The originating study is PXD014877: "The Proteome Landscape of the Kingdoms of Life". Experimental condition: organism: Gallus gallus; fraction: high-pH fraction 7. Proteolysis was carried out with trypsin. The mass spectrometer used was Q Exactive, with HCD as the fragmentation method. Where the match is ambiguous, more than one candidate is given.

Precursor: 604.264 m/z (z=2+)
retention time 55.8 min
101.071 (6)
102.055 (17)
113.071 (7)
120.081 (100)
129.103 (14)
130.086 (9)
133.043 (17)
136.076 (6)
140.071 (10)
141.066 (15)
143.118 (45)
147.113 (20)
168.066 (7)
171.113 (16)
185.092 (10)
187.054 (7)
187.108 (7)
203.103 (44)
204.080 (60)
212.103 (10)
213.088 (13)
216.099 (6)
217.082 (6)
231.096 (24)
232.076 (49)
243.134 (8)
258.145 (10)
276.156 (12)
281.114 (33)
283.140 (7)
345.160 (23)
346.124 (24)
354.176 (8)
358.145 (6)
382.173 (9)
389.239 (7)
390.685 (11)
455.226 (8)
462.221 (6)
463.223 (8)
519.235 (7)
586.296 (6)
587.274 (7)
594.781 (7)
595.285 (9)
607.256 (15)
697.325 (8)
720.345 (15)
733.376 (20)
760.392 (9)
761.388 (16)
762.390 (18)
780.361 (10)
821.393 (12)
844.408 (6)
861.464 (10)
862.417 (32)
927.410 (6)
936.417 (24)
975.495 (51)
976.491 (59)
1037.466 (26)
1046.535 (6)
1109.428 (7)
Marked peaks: imm(Q) at 101.071; imm(E) at 102.055; imm(F) at 120.081; b2 at 212.103; y2 at 281.114; b3 at 283.140; b4 at 354.176; b5 at 455.226; b7 at 697.325; b8-H2O at 780.361; b9 at 927.410
Best candidate: NPAATNQTEFD (0.80); or TEDGVVEDSEK (0.05); or something else (0.15)
More than one sequence is compatible with the scan.